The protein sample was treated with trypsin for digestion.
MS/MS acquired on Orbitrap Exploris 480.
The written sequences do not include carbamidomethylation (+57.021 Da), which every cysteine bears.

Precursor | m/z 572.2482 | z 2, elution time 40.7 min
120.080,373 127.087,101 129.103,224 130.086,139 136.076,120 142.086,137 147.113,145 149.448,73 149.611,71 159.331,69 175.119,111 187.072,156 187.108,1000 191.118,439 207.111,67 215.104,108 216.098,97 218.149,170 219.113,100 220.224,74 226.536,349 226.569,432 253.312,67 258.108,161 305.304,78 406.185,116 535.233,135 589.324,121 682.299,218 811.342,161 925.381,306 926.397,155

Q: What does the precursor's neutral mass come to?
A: 1142.482 Da [(m/z − 1.00728) × 2].

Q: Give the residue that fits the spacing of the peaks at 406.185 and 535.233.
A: Gap of 129.048 observed, consistent with residue mass 129.043 for glutamate (E).

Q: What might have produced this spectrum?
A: AFNEFECAR
Match probability: 99%
Alternatives: none in contention

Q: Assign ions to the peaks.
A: 120.080 -> imm F, 175.119 -> y1, 191.118 -> a2, 219.113 -> b2, 406.185 -> y3, 535.233 -> y4, 682.299 -> y5, 811.342 -> y6, 925.381 -> y7

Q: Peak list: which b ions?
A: b2.

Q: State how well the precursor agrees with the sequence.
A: From the calculated m/z, 572.2480, an error of +0.3 ppm follows.

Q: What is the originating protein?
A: Probable 2,3-bisphosphoglycerate-independent phosphoglycerate mutase (apgM, A0A1M7T5P0), residues 368 to 376.